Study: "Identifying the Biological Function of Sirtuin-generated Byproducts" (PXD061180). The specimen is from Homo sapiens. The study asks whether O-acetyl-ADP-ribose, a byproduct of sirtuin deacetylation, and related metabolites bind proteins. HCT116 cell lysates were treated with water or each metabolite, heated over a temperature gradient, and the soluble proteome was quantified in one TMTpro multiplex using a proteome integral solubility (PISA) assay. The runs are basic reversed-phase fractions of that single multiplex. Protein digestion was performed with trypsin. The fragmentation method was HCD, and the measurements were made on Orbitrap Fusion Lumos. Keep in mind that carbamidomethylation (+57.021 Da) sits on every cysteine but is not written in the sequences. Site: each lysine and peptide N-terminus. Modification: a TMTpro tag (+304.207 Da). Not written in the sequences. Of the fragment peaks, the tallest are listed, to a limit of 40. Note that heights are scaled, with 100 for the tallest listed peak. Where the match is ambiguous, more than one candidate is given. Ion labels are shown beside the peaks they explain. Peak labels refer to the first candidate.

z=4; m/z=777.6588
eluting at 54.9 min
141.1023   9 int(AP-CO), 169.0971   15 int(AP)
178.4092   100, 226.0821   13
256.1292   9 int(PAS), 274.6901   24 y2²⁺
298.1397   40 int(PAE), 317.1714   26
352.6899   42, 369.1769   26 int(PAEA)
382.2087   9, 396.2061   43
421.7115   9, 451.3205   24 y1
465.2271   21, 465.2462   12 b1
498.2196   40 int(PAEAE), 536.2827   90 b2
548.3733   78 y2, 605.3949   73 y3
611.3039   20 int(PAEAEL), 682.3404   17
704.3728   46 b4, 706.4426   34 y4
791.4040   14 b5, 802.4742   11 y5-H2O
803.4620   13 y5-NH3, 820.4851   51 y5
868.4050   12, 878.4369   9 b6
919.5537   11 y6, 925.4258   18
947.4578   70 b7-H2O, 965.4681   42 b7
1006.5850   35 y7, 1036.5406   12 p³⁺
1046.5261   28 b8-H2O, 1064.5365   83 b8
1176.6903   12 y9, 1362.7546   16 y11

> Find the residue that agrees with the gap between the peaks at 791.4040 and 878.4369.
Peak-to-peak difference 87.0329; matches serine (S), residue mass 87.0320.

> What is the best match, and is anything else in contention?
  CAPASSSVPAEAELAGEGISVNTGPK	0.99

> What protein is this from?
Phosducin-like protein (PDCL, Q13371), residues 35 to 60.

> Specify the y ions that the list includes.
y1, y2, y3, y4, y5, y6, y7, y9 and y11.

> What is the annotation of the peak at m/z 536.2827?
Peak m/z 536.2827 -> b2: the first 2 residues (CA), charge 1+.